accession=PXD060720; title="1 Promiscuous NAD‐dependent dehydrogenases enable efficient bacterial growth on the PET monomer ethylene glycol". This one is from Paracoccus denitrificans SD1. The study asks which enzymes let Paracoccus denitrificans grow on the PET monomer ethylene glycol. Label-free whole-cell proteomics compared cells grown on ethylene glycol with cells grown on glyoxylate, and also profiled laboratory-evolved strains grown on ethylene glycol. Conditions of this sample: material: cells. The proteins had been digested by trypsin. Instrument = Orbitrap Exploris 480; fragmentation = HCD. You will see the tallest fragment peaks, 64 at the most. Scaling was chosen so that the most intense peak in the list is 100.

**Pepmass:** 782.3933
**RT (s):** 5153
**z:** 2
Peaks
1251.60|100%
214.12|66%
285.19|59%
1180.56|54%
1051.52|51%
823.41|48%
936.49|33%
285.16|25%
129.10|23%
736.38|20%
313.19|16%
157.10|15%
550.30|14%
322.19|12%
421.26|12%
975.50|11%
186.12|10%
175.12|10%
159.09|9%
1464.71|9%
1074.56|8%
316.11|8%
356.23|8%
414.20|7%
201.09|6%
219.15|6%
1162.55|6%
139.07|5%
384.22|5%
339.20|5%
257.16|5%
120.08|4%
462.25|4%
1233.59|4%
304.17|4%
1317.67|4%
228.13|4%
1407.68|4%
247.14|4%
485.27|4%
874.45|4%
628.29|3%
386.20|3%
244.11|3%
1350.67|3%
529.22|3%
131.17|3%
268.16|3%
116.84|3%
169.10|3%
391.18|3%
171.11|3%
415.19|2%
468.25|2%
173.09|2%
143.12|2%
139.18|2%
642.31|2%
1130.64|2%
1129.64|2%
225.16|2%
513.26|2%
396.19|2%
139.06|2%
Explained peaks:
- 1251.60: y10
- 214.12: b3
- 285.19: a4
- 1180.56: y9
- 1051.52: y8
- 823.41: y6
- 936.49: y7
- 285.16: internal GGVA
- 129.10: a2
- 736.38: y5
- 313.19: b4
- 157.10: b2
- 550.30: y4
- 322.19: y2
- 421.26: y3
- 186.12: a3
- 175.12: y1
- 159.09: imm(W)
- 1464.71: y13
- 316.11: internal AED
- 356.23: a5
- 201.09: internal AE
- 219.15: internal VF-CO
- 1162.55: y9-H2O
- 384.22: b5
- 120.08: imm(F)
- 1233.59: y10-H2O
- 228.13: internal GVA
- 1407.68: y12
- 247.14: internal VF
- 485.27: a6
- 628.29: b7
- 1350.67: y11
- 171.11: internal VA
- 173.09: internal AE-CO
- 143.12: internal VA-CO
- 513.26: b6
Potential peptides:
* VGGVAEDLSWEVFR (very high)
Modified residues: none
Elemental formula: C71H106N18O22
Precursor mass error: -0.5 ppm
Share of listed intensity explained: 87%
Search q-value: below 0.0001
Protein match: Phosphomethylpyrimidine synthase (thiC, A1B684)
Protein positions: 269-282
Organism: Paracoccus denitrificans
Measured neutral mass: 1562.772 Da
Order taken from the database: none